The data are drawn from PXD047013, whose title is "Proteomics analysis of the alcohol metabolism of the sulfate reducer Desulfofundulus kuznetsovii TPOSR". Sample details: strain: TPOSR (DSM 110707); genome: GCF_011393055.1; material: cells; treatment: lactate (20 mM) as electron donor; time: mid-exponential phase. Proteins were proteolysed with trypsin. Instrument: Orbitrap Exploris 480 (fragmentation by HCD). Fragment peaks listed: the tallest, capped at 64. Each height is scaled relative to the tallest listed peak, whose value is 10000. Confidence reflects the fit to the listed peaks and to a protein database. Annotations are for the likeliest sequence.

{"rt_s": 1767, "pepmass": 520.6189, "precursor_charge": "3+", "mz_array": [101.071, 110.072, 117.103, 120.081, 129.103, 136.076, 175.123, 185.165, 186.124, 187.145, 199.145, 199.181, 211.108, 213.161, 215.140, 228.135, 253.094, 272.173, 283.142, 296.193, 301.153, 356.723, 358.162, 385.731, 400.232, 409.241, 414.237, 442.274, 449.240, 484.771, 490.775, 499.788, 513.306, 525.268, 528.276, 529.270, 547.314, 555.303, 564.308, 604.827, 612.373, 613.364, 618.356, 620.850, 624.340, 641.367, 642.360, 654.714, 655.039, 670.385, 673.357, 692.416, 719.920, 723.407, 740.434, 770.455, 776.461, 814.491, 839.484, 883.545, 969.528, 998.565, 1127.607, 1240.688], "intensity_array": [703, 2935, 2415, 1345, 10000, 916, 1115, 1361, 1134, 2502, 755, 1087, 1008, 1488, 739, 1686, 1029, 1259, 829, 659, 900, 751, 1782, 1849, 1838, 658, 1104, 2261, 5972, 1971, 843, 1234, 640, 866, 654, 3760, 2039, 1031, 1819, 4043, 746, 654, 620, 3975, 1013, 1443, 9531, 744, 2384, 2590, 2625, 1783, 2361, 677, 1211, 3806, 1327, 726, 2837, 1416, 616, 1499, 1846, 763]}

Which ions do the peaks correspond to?
* 110.072 = imm. H
* 120.081 = imm. F
* 136.076 = imm. Y
* 187.145 = a2
* 215.140 = b2
* 296.193 = y4(2+)
* 400.232 = y6-H2O(2+)
* 409.241 = y6(2+)
* 449.240 = y10(3+)
* 490.775 = y7(2+)
* 547.314 = y8(2+)
* 604.827 = y9(2+)
* 673.357 = y10(2+)

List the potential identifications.
TLHDLYPELFRR, probability 99%
Probable second peptide in the scan: VQDGKIVVLEDLKLEQPR, charge 4, m/z 520.55; its peaks: b2 228.135, y2 272.173, b5 528.276, b6 641.367, y5 642.360, b7 740.434, y6 770.455, y7 883.545, y8 998.565, y9 1127.607, y10 1240.688